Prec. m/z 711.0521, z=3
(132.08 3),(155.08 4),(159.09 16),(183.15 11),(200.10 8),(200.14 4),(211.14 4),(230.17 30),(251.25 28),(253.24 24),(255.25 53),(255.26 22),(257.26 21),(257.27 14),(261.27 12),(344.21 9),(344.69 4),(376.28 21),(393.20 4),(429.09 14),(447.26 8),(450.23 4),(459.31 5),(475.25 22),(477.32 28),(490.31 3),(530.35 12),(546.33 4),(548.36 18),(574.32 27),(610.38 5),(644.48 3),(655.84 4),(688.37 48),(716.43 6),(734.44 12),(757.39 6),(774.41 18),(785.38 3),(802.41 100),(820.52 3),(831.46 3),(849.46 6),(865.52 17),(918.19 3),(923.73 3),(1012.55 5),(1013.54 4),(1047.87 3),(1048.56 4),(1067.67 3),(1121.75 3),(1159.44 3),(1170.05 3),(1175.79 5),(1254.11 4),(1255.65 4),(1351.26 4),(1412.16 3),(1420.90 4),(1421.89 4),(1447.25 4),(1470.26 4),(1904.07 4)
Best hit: (tmt)-NMVNNPLAQADWATK(tmt) 0.99
Modifications: a TMT 6/10/11-plex tag on the N-terminus and a TMT 6/10/11-plex tag on K15 | Calculated mass: 2130.1298 Da | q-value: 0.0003 | Protein match: Myosin-9 (A0A3Q2DV74) | Position in protein: 13-27 | Species: Cyprinodon variegatus | Residues the ladder does not order: P6-L7, Q9-A10
Annotated peaks: y1 = 376.28, y2 = 477.32, y3 = 548.36, y4 = 734.44, y5 = 849.46, y7 = 1048.56, b1 = 344.21, b2 = 475.25, b3 = 574.32, b4 = 688.37, b5 = 802.41, b7 = 1012.55, y2-H2O = 459.31, y3-H2O = 530.35, y4-H2O = 716.43, y5-H2O = 831.46, b5-NH3 = 785.38, a2 = 447.26, a3 = 546.33, a5 = 774.41, int(PL-CO) = 183.15, int(AQ) = 200.10, int(PL) = 211.14, Imm-W = 159.09, intact tag = 230.17

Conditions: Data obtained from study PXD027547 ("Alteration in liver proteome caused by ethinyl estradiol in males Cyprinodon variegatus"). Sample origin: Cyprinodon variegatus. Sample conditions: run type: fraction series; material: liver; sex: male; TMT mix: 5 ethinyl estradiol 100 ng/L pools and 5 solvent control (DMSO) pools; time: 7 days exposure. The proteins underwent trypsin digestion. What were the spectra measured on? LTQ Orbitrap Elite.